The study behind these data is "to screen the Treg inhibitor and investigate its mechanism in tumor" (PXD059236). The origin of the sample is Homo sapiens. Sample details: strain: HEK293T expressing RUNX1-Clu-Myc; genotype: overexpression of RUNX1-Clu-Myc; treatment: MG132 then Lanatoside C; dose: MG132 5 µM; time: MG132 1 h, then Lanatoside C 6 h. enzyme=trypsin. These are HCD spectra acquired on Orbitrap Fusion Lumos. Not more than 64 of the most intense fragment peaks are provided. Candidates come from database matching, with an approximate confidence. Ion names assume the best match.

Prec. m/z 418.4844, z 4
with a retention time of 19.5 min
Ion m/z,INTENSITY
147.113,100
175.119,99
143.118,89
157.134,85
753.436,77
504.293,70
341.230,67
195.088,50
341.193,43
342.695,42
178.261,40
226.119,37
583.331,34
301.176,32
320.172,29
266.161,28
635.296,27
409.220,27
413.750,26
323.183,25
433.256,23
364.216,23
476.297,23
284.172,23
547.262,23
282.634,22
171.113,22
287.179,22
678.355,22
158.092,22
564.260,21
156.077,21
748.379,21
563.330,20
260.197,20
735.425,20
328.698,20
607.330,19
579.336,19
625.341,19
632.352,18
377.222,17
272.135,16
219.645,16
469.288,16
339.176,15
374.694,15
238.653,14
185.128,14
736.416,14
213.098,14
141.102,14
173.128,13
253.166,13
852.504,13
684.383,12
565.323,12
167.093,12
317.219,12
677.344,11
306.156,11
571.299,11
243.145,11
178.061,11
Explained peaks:
- 147.113: y_1 +K
- 284.172: y_2 +H
- 341.193: y_3 +G
- 469.288: y_4 +K
- 583.331: y_5 +N
- 753.436: y_7 +GL
- 377.222: y_7++
- 852.504: y_8 +V
- 185.128: b_2 +AL
- 341.230: b_3 +R
- 504.293: b_4 +Y
- 301.176: b_5++ +P
- 748.379: b_6 +M[+15.9949]
- 374.694: b_6++
- 266.161: y_2-H2O
- 323.183: y_3-H2O
- 736.416: y_7-NH3
- 684.383: b_6-CH4SO
- 157.134: a_2
- 476.297: a_4
- 433.256: internal LRY
- 564.260: internal RYPM[+15.9949]
ID: ALRYPM[+15.9949]AVGLNKGHK
Est. probability: 0.99
Formula: C74H123N23O19S
Error: -0.1 ppm
Share of listed intensity explained: 44%
Bonds covered: 12 of 14
Source protein: Large ribosomal subunit protein eL36 (RPL36, Q9Y3U8)
Protein positions: 2-16